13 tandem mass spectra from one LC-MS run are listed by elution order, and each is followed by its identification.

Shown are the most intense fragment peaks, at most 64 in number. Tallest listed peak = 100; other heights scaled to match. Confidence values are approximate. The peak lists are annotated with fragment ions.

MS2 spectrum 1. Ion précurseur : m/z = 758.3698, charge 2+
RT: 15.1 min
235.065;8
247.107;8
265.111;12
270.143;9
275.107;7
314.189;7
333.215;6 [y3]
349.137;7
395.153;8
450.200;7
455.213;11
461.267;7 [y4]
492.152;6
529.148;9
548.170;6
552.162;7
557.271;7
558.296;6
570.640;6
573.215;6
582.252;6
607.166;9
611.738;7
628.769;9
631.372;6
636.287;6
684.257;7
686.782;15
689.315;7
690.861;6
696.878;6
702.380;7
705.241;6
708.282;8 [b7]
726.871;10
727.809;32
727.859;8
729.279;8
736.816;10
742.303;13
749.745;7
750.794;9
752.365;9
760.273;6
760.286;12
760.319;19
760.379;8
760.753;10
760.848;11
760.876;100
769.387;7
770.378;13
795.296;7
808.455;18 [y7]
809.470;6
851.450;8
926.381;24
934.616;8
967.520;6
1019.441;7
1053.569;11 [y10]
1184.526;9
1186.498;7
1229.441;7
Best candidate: SM(ox)DLSSAPHLQSVK (0.90)

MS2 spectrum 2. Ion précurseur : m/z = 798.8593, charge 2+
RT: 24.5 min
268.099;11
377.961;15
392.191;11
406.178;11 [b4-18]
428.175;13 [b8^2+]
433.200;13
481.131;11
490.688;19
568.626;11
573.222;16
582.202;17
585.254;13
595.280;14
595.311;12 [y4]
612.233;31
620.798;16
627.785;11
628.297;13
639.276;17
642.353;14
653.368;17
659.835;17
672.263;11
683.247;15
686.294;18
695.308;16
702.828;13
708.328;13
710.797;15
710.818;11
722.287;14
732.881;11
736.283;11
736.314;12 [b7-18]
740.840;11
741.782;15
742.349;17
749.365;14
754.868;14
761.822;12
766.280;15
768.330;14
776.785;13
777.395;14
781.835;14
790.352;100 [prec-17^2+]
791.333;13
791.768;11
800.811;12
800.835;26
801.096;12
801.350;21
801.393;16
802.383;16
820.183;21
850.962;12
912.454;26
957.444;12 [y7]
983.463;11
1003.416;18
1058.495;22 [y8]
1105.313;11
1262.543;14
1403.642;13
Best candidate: GHTQDTNTFFLC(cam)R (0.90)

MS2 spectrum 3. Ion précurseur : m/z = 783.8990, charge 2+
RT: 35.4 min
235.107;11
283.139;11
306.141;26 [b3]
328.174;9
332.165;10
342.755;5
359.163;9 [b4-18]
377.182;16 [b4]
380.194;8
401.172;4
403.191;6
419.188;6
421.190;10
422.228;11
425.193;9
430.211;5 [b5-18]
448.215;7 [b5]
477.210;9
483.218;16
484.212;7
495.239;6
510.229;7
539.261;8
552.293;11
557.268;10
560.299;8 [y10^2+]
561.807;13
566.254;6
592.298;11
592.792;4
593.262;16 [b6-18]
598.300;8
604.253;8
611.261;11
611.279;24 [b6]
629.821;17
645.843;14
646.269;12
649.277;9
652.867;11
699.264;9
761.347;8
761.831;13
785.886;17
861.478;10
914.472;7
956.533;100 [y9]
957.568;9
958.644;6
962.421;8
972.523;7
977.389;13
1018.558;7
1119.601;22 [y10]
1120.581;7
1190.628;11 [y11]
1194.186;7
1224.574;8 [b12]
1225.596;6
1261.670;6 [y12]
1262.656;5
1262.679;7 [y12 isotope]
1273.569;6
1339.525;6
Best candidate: GFTAAYPTQSSIPVK (0.90)

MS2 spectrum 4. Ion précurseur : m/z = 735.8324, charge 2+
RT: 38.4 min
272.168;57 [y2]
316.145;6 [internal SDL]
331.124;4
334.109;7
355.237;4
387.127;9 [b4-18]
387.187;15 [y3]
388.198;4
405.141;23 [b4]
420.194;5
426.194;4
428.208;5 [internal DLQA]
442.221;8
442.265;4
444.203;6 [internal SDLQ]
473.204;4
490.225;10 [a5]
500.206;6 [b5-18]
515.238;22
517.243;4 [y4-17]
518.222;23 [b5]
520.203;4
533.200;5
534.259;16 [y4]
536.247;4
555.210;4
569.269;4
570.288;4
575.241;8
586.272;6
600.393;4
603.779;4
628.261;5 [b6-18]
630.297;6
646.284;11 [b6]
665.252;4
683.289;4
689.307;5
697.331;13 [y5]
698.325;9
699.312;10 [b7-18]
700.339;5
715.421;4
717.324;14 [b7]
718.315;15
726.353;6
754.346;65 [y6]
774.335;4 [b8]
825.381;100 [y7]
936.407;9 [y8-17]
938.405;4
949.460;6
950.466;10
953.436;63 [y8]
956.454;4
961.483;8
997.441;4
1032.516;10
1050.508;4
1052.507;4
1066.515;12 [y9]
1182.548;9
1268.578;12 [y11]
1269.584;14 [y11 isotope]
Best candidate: AMSDLQAGYFDPR (0.99)

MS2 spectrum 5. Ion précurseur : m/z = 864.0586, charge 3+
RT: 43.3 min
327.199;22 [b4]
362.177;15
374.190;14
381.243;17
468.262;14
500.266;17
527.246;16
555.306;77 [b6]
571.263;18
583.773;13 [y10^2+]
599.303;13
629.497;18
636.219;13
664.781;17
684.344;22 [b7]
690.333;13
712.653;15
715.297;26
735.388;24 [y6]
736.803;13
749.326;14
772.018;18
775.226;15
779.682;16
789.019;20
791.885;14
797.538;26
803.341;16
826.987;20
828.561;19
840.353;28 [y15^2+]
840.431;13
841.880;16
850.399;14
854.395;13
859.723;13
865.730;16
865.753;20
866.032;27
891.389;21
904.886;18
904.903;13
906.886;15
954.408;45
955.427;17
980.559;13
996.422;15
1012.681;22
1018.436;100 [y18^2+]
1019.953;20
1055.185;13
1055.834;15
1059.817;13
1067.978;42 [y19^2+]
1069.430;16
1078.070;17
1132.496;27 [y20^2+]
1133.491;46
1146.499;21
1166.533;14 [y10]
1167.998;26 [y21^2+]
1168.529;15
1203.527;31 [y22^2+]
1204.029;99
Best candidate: ALAAEVEVQDGPDENGEMFMRPGK (0.90)

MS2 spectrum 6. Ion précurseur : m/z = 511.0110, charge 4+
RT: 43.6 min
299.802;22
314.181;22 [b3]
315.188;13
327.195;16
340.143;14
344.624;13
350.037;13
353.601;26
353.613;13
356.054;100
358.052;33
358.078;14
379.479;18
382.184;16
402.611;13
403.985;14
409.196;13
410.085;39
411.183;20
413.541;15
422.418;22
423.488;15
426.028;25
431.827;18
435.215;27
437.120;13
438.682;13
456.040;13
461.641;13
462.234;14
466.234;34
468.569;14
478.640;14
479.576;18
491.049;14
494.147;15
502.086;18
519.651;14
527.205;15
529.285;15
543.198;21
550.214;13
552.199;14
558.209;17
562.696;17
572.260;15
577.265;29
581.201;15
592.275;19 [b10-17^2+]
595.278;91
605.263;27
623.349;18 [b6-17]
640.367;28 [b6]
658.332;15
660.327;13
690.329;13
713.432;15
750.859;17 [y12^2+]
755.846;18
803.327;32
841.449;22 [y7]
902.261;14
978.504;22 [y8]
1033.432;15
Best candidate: KNALNVEMYHEIMHALK (0.90)

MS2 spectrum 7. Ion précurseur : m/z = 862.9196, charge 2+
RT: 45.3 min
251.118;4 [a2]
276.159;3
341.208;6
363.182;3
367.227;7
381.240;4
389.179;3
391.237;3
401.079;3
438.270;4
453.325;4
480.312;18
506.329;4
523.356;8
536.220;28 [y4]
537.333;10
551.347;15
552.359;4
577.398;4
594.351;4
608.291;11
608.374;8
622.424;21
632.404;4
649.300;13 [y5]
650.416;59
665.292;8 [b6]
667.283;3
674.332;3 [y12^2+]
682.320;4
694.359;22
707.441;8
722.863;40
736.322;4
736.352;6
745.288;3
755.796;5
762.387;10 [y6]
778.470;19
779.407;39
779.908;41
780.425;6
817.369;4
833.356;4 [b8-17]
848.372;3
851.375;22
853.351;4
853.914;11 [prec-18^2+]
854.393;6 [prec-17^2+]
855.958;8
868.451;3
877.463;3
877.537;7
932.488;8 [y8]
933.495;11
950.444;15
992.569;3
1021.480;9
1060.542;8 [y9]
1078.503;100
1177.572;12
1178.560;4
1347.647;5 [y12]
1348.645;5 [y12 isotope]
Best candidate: FMVGTEQGIIISC(cam)NR (0.90)

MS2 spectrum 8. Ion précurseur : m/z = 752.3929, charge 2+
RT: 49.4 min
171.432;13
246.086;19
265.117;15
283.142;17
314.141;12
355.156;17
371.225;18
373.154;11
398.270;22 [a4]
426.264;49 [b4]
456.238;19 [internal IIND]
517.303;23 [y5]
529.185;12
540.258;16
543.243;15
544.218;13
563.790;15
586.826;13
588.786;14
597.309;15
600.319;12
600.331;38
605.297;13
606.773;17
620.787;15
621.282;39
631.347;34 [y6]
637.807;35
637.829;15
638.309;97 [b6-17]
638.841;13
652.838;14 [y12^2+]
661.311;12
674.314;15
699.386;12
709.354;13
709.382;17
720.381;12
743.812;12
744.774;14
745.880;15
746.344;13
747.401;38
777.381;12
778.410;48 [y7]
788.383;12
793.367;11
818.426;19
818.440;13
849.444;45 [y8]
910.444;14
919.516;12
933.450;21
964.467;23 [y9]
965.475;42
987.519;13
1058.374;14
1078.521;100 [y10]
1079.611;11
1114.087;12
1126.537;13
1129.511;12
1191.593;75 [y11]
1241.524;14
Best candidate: AQIINDAFNLASAR (0.99)

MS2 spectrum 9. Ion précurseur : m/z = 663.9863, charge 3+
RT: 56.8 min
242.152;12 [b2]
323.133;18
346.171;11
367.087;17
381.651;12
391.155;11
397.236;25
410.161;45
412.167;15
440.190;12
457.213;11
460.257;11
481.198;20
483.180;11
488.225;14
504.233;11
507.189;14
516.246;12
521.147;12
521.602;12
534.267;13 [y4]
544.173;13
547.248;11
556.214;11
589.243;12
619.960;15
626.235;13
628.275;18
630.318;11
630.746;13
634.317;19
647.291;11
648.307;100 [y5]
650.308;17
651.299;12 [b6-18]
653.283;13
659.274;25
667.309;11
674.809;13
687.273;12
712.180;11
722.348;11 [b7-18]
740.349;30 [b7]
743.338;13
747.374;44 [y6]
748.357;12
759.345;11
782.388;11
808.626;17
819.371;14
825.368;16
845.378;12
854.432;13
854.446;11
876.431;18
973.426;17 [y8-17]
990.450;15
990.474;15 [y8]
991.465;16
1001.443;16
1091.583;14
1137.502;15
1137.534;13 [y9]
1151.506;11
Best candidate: QLPNESALFDQVNSNWK (0.90)

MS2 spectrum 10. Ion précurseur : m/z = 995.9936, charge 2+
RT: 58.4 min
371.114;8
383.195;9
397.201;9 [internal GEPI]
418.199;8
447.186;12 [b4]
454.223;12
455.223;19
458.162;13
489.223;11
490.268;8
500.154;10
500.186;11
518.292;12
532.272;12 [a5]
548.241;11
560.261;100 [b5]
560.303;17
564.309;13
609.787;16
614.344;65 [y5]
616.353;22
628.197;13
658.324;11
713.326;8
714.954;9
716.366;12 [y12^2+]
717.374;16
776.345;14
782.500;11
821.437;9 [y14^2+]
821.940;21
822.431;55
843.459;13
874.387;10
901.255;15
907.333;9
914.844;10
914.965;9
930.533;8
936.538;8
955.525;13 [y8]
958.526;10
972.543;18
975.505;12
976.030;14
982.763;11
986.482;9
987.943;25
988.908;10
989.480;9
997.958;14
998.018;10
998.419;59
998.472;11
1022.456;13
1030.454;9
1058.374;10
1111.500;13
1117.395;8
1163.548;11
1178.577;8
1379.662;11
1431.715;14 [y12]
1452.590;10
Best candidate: YGEPIPSEYIEVPLQEK (0.90)

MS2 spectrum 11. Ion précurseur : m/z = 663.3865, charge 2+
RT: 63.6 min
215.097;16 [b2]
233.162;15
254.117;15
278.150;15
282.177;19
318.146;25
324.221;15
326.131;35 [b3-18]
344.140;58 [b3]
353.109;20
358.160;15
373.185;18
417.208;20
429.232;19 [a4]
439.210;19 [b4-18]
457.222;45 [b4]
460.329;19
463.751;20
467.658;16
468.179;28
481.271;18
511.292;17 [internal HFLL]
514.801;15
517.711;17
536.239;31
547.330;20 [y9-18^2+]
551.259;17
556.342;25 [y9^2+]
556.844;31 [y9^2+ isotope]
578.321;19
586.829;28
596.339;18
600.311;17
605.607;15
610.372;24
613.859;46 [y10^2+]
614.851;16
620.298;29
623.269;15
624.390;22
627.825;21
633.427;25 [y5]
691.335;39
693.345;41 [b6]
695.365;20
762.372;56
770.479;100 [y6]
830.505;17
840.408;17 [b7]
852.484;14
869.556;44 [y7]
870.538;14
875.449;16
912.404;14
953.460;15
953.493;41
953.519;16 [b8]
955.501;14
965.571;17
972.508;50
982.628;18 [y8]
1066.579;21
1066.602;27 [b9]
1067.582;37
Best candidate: VDELVHFLLLK (0.99)

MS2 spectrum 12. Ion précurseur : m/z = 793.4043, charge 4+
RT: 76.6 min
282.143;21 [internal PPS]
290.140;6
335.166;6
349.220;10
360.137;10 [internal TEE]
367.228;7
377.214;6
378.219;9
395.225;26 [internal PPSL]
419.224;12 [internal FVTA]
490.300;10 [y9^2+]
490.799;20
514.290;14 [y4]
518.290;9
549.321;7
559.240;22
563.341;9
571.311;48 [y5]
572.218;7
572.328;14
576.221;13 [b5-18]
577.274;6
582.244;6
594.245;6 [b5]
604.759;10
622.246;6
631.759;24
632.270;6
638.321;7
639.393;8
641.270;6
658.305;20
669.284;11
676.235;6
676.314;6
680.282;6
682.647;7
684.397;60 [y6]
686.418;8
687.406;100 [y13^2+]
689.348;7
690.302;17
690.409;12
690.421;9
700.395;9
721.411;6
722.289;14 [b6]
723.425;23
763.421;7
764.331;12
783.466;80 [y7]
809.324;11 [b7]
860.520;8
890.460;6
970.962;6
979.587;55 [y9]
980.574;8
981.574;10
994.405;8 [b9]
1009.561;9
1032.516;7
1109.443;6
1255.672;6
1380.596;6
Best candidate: ATEEYQSGQGTQVFVTAPPSLPVVIGPLER (0.90)

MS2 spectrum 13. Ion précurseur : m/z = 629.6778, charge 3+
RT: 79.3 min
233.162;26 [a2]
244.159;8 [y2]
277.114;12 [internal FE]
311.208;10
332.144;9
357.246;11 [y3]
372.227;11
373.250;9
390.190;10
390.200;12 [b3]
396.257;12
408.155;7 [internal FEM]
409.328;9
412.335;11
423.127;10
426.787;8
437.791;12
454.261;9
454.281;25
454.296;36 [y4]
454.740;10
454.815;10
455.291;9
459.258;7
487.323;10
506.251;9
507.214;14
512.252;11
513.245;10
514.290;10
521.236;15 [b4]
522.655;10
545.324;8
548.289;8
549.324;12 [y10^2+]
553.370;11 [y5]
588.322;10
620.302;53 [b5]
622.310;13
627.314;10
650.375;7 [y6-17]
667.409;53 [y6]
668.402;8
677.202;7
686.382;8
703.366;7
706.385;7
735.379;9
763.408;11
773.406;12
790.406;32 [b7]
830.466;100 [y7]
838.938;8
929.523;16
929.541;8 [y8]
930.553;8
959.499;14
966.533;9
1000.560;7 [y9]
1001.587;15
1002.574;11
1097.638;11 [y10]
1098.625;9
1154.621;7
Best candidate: LFEMVLGPAVYNVPLPK (0.99)

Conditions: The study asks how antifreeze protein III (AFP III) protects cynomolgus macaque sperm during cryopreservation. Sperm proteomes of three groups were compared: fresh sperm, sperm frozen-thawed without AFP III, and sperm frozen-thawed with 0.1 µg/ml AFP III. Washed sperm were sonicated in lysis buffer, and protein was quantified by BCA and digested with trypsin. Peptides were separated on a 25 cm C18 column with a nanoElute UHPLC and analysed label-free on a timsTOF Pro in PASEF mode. Recorded for this sample: organism: Macaca fascicularis; material: sperm. Digestion: trypsin. Recorded on timsTOF Pro.